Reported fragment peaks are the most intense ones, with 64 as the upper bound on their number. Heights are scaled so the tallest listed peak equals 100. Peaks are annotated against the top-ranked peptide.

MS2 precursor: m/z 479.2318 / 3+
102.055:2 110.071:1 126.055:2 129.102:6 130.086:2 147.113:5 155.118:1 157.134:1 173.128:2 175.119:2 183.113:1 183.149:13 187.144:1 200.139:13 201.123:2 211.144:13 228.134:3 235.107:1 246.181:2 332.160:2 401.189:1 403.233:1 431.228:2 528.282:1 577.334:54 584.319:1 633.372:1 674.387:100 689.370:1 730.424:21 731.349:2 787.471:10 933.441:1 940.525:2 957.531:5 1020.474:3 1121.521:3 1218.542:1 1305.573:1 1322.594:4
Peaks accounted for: 175.119 [y1] | 689.370 [y5] | 933.441 [y7] | 1020.474 [y8] | 1121.521 [y9] | 1322.594 [y11] | 201.123 [b2] | 1218.542 [y10-NH3] | 1305.573 [y11-NH3] | 183.113 [b2-H2O] | 173.128 [a2] | 102.055 [imm(E)]
Call: LSNTSDEAWKER (good)
Formula: C60H94N18O23; Calculated monoisotopic mass: 1434.6739 Da; Error: -0.2 ppm; Matched intensity: 8%; Bonds covered: 7 of 11; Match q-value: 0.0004; Precursor neutral mass: 1434.674 Da; Order taken from the database: D6-E7, A8-E11

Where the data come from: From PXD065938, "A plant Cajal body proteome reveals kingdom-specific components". Organism: Nicotiana benthamiana. Recorded for this sample: material: leaf nuclear fractions and isolated Cajal bodies; extract: fluorescence-activated sorted nuclei and particles, crosslink reversed; method: label-free, Orbitrap Exploris 480, top20 HCD; pooled peak list. The protease here was trypsin. Multiply charged fragments may be listed at their singly charged m/z, since the data were charge-deconvoluted.